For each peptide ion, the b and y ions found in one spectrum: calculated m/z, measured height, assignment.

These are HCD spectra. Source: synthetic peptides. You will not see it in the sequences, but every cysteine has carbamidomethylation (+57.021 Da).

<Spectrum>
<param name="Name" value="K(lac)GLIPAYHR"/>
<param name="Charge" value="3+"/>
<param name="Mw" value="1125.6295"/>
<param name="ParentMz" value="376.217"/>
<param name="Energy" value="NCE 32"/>
<productMz>156.593 175.119 238.124 258.145 312.178 322.169 371.229 378.711 435.253 463.764 475.241 484.313 546.278 581.366 643.331 652.403 756.415 815.466</productMz>
<height>0.152 0.926 0.071 0.345 0.576 1.000 0.825 0.078 0.149 0.015 0.686 0.513 0.508 0.048 0.879 0.064 0.034 0.006</height>
<assignment>"y2++" "y1" "y3++" "b2" "y2" "y5++" "b3" "y6++" "y7++" "y8++" "y3" "b4" "y4" "b5" "y5" "b6" "y6" "b7"</assignment>
</Spectrum>

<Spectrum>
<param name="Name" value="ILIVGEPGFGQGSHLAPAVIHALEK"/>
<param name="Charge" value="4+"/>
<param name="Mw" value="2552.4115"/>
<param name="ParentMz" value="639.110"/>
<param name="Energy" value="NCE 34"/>
<productMz>147.113 227.175 276.155 340.259 389.239 439.328 460.277 489.293 524.811 543.302 597.336 643.683 649.883 710.420 722.400 809.488 814.449 880.525 887.984 916.494 965.021 977.578 1048.615 1058.053 1161.699 1298.758 1442.811</productMz>
<height>0.088 1.000 0.054 0.217 0.075 0.017 0.137 0.265 0.040 0.020 0.194 0.271 0.028 0.128 0.026 0.073 0.132 0.062 0.108 0.159 0.648 0.685 0.225 0.138 0.065 0.019 0.026</height>
<assignment>"y1" "b2" "y2" "b3" "y3" "b4" "y4" "y9++" "y10++" "y16+++" "y5" "y19+++" "y12++" "y6" "b22+++" "y7" "y16++" "y8" "y17++" "y18++" "y19++" "y9" "y10" "y21++" "y11" "y12" "y14"</assignment>
</Spectrum>

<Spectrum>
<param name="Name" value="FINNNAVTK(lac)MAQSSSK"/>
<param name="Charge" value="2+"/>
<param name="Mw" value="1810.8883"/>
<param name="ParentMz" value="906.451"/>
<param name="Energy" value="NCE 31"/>
<productMz>147.113 234.145 261.160 321.177 375.203 408.209 536.267 603.289 603.303 607.305 662.332 674.326 773.394 833.399 938.461 1039.509 1138.577 1209.614 1323.657 1551.743 1578.758 1665.790</productMz>
<height>1.000 0.315 0.483 0.292 0.311 0.534 0.492 0.287 0.287 0.366 0.093 0.243 0.109 0.040 0.208 0.565 0.426 0.320 0.094 0.060 0.041 0.078</height>
<assignment>"y1" "y2" "b2" "y3" "b3" "y4" "y5" "b5" "b10++" "y6" "y12++" "b6" "b7" "b15++" "y8" "y9" "y10" "y11" "y12" "y14" "b14" "b15"</assignment>
</Spectrum>

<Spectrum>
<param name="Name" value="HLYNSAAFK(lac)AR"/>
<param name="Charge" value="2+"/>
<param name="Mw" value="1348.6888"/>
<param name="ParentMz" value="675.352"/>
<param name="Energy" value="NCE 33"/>
<productMz>175.119 251.150 414.214 550.280 735.415 822.447 936.490 1099.553 1212.637</productMz>
<height>0.527 0.630 0.070 0.096 0.093 0.143 0.236 1.000 0.319</height>
<assignment>"y1" "b2" "b3" "y9++" "y6" "y7" "y8" "y9" "y10"</assignment>
</Spectrum>

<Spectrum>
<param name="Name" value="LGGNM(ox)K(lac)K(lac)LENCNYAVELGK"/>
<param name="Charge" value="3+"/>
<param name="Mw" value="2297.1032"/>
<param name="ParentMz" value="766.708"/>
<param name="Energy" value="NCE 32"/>
<productMz>147.113 171.113 204.134 228.134 273.168 317.218 342.177 345.168 390.219 445.226 446.261 489.213 501.768 545.329 566.289 616.366 623.311 689.329 760.348 779.430 889.445 893.473 1002.529 1035.995 1047.995 1093.017 1131.571 1167.546 1245.614</productMz>
<height>0.237 0.173 1.000 0.055 0.013 0.684 0.139 0.014 0.034 0.357 0.862 0.210 0.019 0.511 0.048 0.892 0.039 0.347 0.005 0.449 0.537 0.420 0.241 0.003 0.059 0.026 0.105 0.013 0.043</height>
<assignment>"y1" "b2" "y2" "b3" "y5++" "y3" "b4" "b6++" "y7++" "b7++" "y4" "b5" "b8++" "y5" "b9++" "y6" "b10++" "b6" "b12++" "y7" "b7" "y8" "b8" "y16++" "b17++" "y18++" "b9" "y10" "b10"</assignment>
</Spectrum>

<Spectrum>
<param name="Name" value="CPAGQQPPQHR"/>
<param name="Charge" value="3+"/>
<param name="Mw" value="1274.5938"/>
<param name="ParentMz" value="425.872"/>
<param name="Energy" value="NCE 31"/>
<productMz>156.593 175.119 269.148 312.178 317.675 329.128 381.704 386.149 440.236 474.244 509.762 514.208 537.289 551.248 558.289 634.342 642.266 739.319 762.401 947.481 964.431 1018.518</productMz>
<height>0.020 0.186 0.120 0.186 0.399 0.199 0.007 0.141 0.136 0.095 0.105 0.247 0.855 0.003 0.111 1.000 0.151 0.002 0.066 0.014 0.002 0.025</height>
<assignment>"y2++" "y1" "y4++" "y2" "y5++" "b3" "y6++" "b4" "y3" "y8++" "y9++" "b5" "y4" "b10++" "y10++" "y5" "b6" "b7" "y6" "y8" "b9" "y9"</assignment>
</Spectrum>

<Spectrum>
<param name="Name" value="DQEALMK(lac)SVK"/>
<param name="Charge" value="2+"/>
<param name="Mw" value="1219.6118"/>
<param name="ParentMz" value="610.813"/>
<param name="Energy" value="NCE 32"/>
<productMz>147.113 244.093 246.181 333.213 373.135 389.231 424.749 444.173 533.329 553.300 557.257 664.370 777.454 848.491 975.445 977.534 1074.514</productMz>
<height>0.253 1.000 0.068 0.333 0.270 0.033 0.014 0.115 0.319 0.006 0.068 0.528 0.472 0.512 0.007 0.803 0.007</height>
<assignment>"y1" "b2" "y2" "y3" "b3" "y6++" "y7++" "b4" "y4" "y9++" "b5" "y5" "y6" "y7" "b8" "y8" "b9"</assignment>
</Spectrum>

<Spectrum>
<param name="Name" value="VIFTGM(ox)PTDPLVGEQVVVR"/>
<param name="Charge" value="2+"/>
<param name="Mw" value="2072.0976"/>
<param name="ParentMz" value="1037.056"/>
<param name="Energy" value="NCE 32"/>
<productMz>175.119 213.160 274.187 360.228 373.256 461.276 472.324 600.383 656.367 665.333 704.893 729.425 778.411 786.447 806.922 857.446 885.515 930.980 978.460 998.599 1075.513 1095.652 1188.597 1210.679 1287.665 1311.727 1344.687 1408.779 1555.815 1612.836</productMz>
<height>0.269 0.231 0.078 0.130 0.111 0.084 0.033 0.118 0.019 0.221 0.145 0.075 0.035 0.436 0.016 0.017 0.123 0.030 0.014 0.014 0.007 0.825 0.024 0.132 0.026 0.028 0.002 1.000 0.036 0.092</height>
<assignment>"y1" "b2" "y2" "b3" "y3" "b4" "y4" "y5" "y12++" "b6" "y13++" "y6" "y14++" "y7" "y15++" "y16++" "y8" "y17++" "b9" "y9" "b10" "y10" "b11" "y11" "b12" "y12" "b13" "y13" "y14" "y15"</assignment>
</Spectrum>

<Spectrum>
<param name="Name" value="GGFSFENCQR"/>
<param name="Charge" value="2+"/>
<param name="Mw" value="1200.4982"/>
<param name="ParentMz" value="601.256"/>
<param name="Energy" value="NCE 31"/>
<productMz>115.050 175.119 262.119 303.178 349.151 427.185 463.208 470.701 496.219 544.235 577.251 625.262 706.294 739.305 853.362 940.394 1087.463</productMz>
<height>0.073 0.376 0.229 0.120 0.182 0.070 0.225 0.044 0.022 0.047 0.603 0.010 1.000 0.005 0.734 0.781 0.034</height>
<assignment>"b2" "y1" "b3" "y2" "b4" "y6++" "y3" "y7++" "b5" "y8++" "y4" "b6" "y5" "b7" "y6" "y7" "y8"</assignment>
</Spectrum>

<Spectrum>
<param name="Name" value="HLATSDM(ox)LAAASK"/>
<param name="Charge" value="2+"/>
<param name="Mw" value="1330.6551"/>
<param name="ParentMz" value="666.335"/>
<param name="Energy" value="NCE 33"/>
<productMz>147.113 234.145 251.150 305.182 322.187 376.219 386.668 443.210 447.256 478.729 560.340 625.294 707.376 772.329 885.413 909.435 956.451 1010.482 1027.488 1081.519 1098.525 1194.604</productMz>
<height>0.204 0.188 1.000 0.163 0.113 0.156 0.079 0.097 0.074 0.105 0.046 0.063 0.067 0.088 0.059 0.061 0.070 0.121 0.108 0.468 0.050 0.098</height>
<assignment>"y1" "y2" "b2" "y3" "b3" "y4" "b7++" "b8++" "y5" "b9++" "y6" "b6" "y7" "b7" "b8" "y9" "b9" "y10" "b10" "y11" "b11" "y12"</assignment>
</Spectrum>

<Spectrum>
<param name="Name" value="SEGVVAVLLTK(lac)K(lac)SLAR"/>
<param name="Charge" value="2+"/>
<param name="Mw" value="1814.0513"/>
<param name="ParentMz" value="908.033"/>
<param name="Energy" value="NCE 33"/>
<productMz>175.119 217.082 246.156 274.103 359.240 373.172 446.272 472.240 543.277 642.346 646.388 755.430 846.504 947.552 1060.636 1173.720 1272.789 1343.826 1442.894 1541.963 1598.984</productMz>
<height>0.222 0.255 0.125 0.551 0.080 0.311 0.228 0.076 0.208 0.072 0.208 0.047 0.281 0.688 0.793 1.000 0.550 0.675 0.479 0.017 0.036</height>
<assignment>"y1" "b2" "y2" "b3" "y3" "b4" "y4" "b5" "b6" "b7" "y5" "b8" "y6" "y7" "y8" "y9" "y10" "y11" "y12" "y13" "y14"</assignment>
</Spectrum>

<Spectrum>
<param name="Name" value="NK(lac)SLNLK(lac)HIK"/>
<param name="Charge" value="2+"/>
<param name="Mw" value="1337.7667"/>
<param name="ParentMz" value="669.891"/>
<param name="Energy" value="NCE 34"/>
<productMz>147.113 260.197 315.166 397.256 402.198 512.811 515.282 597.372 612.869 710.456 742.409 824.499 937.583 942.525 1024.615 1079.584 1224.731</productMz>
<height>0.282 0.275 0.894 0.451 0.160 0.019 0.026 0.240 0.092 0.162 0.051 0.303 0.297 0.019 1.000 0.044 0.013</height>
<assignment>"y1" "y2" "b2" "y3" "b3" "y8++" "b4" "y4" "y9++" "y5" "b6" "y6" "y7" "b7" "y8" "b8" "y9"</assignment>
</Spectrum>

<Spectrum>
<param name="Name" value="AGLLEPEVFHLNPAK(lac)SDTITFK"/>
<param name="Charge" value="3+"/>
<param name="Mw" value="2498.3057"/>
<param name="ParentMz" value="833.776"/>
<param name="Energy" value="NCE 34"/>
<productMz>129.066 147.113 242.150 294.181 355.234 395.229 484.277 508.313 590.316 603.830 609.361 724.388 772.409 809.440 811.420 845.944 895.478 1008.525 1011.536 1073.047 1082.573 1129.589 1179.626 1206.652 1293.668 1406.753 1543.812 1690.880</productMz>
<height>0.076 0.184 0.839 0.249 0.113 0.348 0.075 0.078 0.075 0.022 0.181 0.171 0.133 0.070 0.223 0.042 0.039 0.479 0.142 1.000 0.033 0.164 0.567 0.053 0.344 0.203 0.153 0.040</height>
<assignment>"b2" "y1" "b3" "y2" "b4" "y3" "b5" "y4" "y10++" "b11++" "y5" "y6" "y13++" "b8" "y7" "y14++" "y15++" "y17++" "y8" "y18++" "y9" "y19++" "y10" "b11" "y11" "y12" "y13" "y14"</assignment>
</Spectrum>

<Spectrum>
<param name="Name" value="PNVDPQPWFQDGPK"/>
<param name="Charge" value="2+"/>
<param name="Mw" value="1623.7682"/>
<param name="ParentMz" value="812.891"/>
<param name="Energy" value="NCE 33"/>
<productMz>147.113 212.103 244.166 301.187 311.171 416.214 426.198 487.740 544.273 651.310 691.341 707.344 974.473 1081.510 1199.584 1314.611 1413.680</productMz>
<height>0.277 0.937 0.150 0.203 0.214 0.111 0.607 0.044 0.089 0.041 0.193 0.082 0.951 0.050 1.000 0.195 0.074</height>
<assignment>"y1" "b2" "y2" "y3" "b3" "y4" "b4" "y8++" "y5" "b6" "y6" "y12++" "y8" "b9" "y10" "y11" "y12"</assignment>
</Spectrum>